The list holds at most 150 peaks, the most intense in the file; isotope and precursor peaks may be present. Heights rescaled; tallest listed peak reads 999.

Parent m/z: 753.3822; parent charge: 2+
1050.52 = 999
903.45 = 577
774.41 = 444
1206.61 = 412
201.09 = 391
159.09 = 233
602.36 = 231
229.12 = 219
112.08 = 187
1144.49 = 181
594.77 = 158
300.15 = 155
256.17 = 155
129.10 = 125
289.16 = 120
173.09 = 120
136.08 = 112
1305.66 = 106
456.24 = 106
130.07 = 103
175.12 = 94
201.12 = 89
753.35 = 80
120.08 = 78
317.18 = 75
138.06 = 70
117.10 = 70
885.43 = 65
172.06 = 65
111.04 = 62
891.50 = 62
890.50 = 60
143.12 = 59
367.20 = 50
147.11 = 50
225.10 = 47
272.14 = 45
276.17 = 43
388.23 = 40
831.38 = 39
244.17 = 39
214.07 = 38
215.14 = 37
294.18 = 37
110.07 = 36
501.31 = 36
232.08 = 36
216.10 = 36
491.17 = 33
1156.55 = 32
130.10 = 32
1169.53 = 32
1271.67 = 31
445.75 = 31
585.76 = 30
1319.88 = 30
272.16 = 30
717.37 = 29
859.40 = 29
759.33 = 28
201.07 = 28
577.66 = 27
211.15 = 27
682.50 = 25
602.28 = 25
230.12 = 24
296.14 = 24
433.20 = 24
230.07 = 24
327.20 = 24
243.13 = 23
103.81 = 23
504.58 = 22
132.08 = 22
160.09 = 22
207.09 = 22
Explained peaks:
175.12,y1 +R
289.16,y2 +N
388.23,y3 +V
501.31,y4 +L
602.36,y5 +T
774.41,y7 +GD
903.45,y8 +E
1050.52,y9 +F
1206.61,y10 +K(+27.99)
1305.66,y11 +V
201.09,b2 +AE
300.15,b3 +V
456.24,b4 +K(+27.99)
272.14,y2-17
173.09,a2
272.16,a3
201.12,internal EV-28
215.14,internal TL
229.12,internal EV
256.17,internal VK(+27.99)
327.20,internal LVN
120.08,immonium F
230.12,internal EV iso1
Ranked matches:
* AEVK(+27.99)FEGDTLVNR [good]
Mods: formylation on K4
Error: -1.5 ppm
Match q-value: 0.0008
From protein: Green fluorescent protein (GFP, P42212)
Measured neutral mass: 1504.750 Da
Residues whose order the peaks leave open: A1-E2, G7-D8

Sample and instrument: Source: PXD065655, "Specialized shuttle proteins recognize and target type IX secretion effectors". Taxon: Flavobacterium johnsoniae. Conditions of this sample: strain: CJ1827 (streptomycin-resistant derivative of ATCC 17061); material: cell lysate; medium: Casitone Yeast Extract (CYE); extract: anti-GFP co-immunoprecipitation after DSSO cross-linking. Digest: trypsin. The peptides were measured on Q Exactive Plus. Fragment m/z values are singly charged equivalents where a charge could be assigned, and as recorded otherwise.